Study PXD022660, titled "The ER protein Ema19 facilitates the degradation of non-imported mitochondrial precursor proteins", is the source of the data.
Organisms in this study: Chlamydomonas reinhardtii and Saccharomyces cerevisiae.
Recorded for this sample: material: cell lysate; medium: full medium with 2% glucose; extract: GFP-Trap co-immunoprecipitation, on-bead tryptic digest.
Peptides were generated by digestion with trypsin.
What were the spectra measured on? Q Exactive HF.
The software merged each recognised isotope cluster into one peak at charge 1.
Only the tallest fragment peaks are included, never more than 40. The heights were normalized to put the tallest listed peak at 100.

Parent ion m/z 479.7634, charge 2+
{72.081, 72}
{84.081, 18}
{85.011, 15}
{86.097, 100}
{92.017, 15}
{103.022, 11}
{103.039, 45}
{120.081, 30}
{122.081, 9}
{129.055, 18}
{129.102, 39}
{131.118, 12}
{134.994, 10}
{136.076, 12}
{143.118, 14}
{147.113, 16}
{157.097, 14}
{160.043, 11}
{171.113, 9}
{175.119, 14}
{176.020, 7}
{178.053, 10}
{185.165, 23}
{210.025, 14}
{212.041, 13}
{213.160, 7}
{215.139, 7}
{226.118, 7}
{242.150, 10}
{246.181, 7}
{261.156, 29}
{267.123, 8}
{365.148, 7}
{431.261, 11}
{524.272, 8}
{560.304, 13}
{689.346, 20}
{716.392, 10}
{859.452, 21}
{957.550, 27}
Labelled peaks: 147.113 [y1], 261.156 [y2], 431.261 [y4], 560.304 [y5], 689.346 [y6], 859.452 [y8], 157.097 [b2], 129.102 [a2], 143.118 [internal GI-CO], 171.113 [internal GI], 72.081 [Imm-V], 84.081 [Imm-K-NH3], 86.097 [Imm-L/I]
Peptide: VGIEEGINK
Confidence: 0.99
Theoretical neutral mass: 957.5131 Da | Intensity explained: 50% | Source protein: Sterol-4-alpha-carboxylate 3-dehydrogenase ERG26, decarboxylating (ERG26, P53199) | Residues: 332-340 | Organism: Saccharomyces cerevisiae | Measured neutral mass: 957.512 Da